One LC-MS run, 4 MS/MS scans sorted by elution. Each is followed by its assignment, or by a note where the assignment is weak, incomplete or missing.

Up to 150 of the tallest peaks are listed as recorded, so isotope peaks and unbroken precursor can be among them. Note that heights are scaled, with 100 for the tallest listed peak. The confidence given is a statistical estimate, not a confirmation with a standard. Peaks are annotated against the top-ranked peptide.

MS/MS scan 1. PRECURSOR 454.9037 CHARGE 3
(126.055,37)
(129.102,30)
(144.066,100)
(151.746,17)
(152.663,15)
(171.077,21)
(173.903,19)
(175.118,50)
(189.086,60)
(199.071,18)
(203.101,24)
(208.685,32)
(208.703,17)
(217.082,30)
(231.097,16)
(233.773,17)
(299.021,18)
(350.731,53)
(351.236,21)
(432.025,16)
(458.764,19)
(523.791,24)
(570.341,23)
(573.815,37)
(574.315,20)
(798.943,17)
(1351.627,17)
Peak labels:
175.118 → y1
350.731 → y5++
458.764 → y7++
573.815 → y9++
217.082 → b2
570.341 → y4-NH3
199.071 → b2-H2O
189.086 → a2
351.236 → y5++ isotope
574.315 → y9++ isotope
First choice: DTTETDLKQRR
Confidence: good
Runners-up: none

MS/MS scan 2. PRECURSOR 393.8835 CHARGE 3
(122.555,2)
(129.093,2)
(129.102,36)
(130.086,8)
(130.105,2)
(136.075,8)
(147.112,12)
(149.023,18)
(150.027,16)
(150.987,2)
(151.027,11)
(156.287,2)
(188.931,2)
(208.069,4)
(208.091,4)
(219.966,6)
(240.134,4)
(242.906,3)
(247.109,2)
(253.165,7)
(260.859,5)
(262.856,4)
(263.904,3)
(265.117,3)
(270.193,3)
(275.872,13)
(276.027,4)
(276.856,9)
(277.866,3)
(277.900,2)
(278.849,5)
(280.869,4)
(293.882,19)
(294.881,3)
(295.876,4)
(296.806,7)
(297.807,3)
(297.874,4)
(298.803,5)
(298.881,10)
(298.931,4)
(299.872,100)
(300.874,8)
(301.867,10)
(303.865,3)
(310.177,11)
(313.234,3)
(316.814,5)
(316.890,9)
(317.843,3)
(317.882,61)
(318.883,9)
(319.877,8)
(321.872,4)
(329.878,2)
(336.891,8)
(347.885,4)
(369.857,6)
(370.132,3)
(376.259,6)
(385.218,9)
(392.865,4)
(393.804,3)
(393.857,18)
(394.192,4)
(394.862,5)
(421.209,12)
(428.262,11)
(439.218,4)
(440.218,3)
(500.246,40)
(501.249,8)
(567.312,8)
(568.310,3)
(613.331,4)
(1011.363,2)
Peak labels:
147.112 → y1
310.177 → y2
439.218 → y3
567.312 → y4
270.193 → b2
385.218 → b3
500.246 → b4
613.331 → b5
129.102 → y1-H2O
130.086 → y1-NH3
421.209 → y3-H2O
253.165 → b2-NH3
136.075 → immonium Y
130.105 → y1-H2O isotope
440.218 → y3 isotope
501.249 → b4 isotope
First choice: LRDDIKEYK
Confidence: firm
Runners-up: none

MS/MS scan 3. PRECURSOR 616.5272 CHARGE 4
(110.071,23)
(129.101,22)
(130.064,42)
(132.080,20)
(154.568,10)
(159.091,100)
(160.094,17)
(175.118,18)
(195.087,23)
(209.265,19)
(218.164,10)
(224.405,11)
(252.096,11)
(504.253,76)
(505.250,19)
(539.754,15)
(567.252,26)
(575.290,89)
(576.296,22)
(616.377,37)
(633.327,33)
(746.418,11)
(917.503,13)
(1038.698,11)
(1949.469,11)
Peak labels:
175.118 → y1
504.253 → y6
575.290 → y7
195.087 → b2
567.252 → b5
110.071 → immonium H
159.091 → immonium W
160.094 → immonium W isotope
576.296 → y7 isotope
First choice: HGKEDPDNM[+15.9949]PHVGGNTWAGGTGGR
Confidence: tentative
Runners-up: none

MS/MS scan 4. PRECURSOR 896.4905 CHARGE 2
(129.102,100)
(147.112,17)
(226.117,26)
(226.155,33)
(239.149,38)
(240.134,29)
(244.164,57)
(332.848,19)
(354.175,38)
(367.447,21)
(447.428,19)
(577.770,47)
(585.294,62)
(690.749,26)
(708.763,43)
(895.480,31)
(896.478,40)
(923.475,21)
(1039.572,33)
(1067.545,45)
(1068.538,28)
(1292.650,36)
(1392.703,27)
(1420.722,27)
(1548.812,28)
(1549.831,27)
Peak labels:
147.112 → y1
244.164 → y2
585.294 → b5
923.475 → b8
1067.545 → b10
1292.650 → b12
1420.722 → b13
1548.812 → b14
129.102 → y1-H2O
226.155 → y2-H2O
354.175 → internal PQQ
First choice: RGELEPQLGSPQQKPK
Confidence: good
Runners-up: none

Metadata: Organism: Homo sapiens. Experimental condition: treatment: bait MBTPS1 (S1P); extract: co-immunoprecipitation. Cleaved with trypsin. The mass spectrometer used was TripleTOF 5600, with HCD as the fragmentation method.